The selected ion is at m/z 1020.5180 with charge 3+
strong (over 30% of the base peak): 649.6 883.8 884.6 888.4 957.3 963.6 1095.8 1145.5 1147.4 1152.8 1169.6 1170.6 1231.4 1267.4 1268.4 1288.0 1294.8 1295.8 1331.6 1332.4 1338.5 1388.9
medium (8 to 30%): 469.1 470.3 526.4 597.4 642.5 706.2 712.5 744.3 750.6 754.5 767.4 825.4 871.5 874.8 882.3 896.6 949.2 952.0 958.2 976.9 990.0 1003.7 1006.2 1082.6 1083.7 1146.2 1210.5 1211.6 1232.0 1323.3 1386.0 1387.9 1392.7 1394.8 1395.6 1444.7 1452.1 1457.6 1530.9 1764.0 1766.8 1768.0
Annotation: 526.4 (y4) | 767.4 (y6) | 1082.6 (y9) | 1169.6 (y10) | 649.6 (y11²⁺) | 706.2 (y12²⁺) | 883.8 (y15²⁺) | 957.3 (y16²⁺) | 1152.8 (y19²⁺) | 1331.6 (y22²⁺) | 1387.9 (y23²⁺) | 1444.7 (y24²⁺) | 963.6 (y24³⁺) | 642.5 (b6) | 871.5 (b8) | 1294.8 (b11) | 825.4 (b14²⁺) | 990.0 (b17²⁺) | 1457.6 (b25²⁺) | 1392.7 (y12-H2O) | 1332.4 (b23-H2O²⁺) | 882.3 (y7 or b15²⁺) | 1147.4 (b20²⁺ or b10) | 1267.4 (y21²⁺ or b22²⁺) | 1083.7 (y9 isotope) | 1170.6 (y10 isotope)
Peptide: TALLKDNDIYFPEELKSAEDQLFTMK, probability 0.99
Modifications: none; Chemical formula: C138H215N31O45S; Share of listed intensity explained: 51%; Protein match: Poly(ribitol-phosphate) beta-N-acetylglucosaminyltransferase TarS (tarS, A0A0H3JPC6); Position in protein: 160-185; Order not fixed by the main ion series: T1-A2, K5-D6, I9-Y10, P12-E14, A18-D20, Q21-L22, F23-M25

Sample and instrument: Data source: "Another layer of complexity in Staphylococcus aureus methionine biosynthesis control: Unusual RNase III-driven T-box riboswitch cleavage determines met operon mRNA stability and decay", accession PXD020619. Sample organism: Staphylococcus aureus subsp. aureus str. Newman. Conditions of this sample: strain: Newman; material: cells; medium: chemically defined medium without methionine; treatment: methionine addition after methionine deprivation; dose: 10 mM methionine. The proteins underwent trypsin digestion. The fragment scans are low resolution (about ±0.5 m/z).